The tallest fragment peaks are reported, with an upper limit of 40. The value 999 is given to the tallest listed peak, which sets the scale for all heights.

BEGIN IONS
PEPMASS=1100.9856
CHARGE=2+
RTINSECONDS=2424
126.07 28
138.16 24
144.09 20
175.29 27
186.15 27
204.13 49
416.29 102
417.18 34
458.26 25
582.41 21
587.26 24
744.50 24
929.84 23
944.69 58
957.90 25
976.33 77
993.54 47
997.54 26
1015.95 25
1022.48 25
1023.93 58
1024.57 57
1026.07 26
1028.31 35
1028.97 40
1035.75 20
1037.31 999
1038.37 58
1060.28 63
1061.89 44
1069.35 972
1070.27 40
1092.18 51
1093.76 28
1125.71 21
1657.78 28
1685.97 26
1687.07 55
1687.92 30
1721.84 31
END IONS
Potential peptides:
  ADRDESSPYAAM(+15.99)M(+15.99)AAADVAAR [90%]
Formula: C88H141N27O35S2
Bond coverage: 6 of 20
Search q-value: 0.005
Protein's organism: Toxoplasma gondii
Neutral mass: 2199.957 Da
Fragment matches: [(175.29, "y1"), (416.29, "y4"), (417.18, "y4 isotope"), (458.26, "b4"), (587.26, "b5"), (744.50, "y8"), (929.84, "y18^2"), (993.54, "a9")]

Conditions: Organism of origin: Toxoplasma gondii. Cleaved with trypsin. Acquired on Orbitrap Eclipse. Fragment tolerance: 0.5 m/z.